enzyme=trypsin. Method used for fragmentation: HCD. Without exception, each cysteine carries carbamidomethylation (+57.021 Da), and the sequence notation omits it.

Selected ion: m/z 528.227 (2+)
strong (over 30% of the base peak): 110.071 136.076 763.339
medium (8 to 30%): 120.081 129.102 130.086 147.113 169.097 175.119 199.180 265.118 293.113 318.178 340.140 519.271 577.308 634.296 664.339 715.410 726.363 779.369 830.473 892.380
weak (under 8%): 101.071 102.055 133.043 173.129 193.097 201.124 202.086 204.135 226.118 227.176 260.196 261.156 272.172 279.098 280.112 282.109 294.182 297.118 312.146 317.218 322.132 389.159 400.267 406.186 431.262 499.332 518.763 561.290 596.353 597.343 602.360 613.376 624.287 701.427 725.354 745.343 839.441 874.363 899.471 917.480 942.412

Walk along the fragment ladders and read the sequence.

The precursor at m/z 528.227, charge 2+, has a neutral mass of 1054.439 Da.

y-ion ladder, read starting at the C-terminus, from H2O plus a proton (19.018):
y1 175.119: +156.101 = R
y3 406.186: +231.067 = a gap (could be A + C(+57.02), in either order)
y4 519.271: +113.085 = L/I
y5 634.296: +115.025 = D
y6 763.339: +129.043 = E
y7 892.380: +129.041 = E
Last y -> MH+ (whole peptide): 163.07 = Y

That gives YEEDL[231.067 Da]R; these steps do not settle the rest. Mass does not tell L from I, so L stands for either.

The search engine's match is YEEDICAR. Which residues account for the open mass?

The gap of 231.067 is C[Carbamidomethyl]A, calculated 231.068.
Its calculated mass is 1054.439 Da, and the precursor gives 1054.439.

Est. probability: 0.99
Annotated peaks: 102.055 [immonium E] | 133.043 [immonium C(cam)] | 136.076 [immonium Y] | 175.119 [y1] | 265.118 [a2] | 293.113 [b2] | 389.159 [y3-NH3] | 406.186 [y3] | 519.271 [y4] | 634.296 [y5] | 763.339 [y6] | 874.363 [y7-H2O] | 892.380 [y7]